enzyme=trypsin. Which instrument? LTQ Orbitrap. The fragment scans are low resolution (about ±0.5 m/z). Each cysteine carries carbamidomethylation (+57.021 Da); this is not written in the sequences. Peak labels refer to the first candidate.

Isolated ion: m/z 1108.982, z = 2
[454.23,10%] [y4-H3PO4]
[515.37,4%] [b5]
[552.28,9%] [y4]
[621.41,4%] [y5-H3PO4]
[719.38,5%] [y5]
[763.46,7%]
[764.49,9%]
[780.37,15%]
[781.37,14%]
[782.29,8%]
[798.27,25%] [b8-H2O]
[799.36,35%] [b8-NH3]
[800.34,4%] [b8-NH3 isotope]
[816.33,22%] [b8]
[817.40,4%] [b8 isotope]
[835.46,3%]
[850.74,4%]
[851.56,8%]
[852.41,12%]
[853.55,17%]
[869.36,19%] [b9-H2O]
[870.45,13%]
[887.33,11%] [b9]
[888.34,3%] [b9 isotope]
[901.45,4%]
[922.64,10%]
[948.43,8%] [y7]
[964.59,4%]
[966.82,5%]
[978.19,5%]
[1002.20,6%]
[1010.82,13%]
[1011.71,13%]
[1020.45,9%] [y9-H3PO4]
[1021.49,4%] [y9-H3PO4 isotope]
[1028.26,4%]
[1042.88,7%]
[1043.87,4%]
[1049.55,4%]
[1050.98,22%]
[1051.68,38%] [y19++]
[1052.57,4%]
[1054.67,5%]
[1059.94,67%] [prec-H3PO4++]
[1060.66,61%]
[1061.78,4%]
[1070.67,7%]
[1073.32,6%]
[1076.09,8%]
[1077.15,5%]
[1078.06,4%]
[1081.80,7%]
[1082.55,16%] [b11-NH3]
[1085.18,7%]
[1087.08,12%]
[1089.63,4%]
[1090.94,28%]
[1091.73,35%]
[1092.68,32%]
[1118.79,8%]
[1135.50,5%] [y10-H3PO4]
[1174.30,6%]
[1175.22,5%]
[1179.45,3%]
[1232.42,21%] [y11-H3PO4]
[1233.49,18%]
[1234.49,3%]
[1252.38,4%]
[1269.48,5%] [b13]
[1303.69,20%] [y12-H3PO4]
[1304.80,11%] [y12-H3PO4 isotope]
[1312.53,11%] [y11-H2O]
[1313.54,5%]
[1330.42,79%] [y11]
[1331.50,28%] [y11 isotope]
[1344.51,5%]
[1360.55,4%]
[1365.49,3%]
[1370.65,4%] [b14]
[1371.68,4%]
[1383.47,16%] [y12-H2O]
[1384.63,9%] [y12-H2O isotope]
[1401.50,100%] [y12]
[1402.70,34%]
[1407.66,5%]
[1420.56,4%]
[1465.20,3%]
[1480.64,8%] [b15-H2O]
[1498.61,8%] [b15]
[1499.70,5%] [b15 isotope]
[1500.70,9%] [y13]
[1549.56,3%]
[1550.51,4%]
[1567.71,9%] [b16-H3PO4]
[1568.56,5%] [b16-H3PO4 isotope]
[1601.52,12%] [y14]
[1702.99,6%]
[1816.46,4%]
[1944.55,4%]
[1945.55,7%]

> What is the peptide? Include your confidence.
NGTQNTTVAPDGLTQS[+79.9663]PS[+79.9663]LR, high, 99%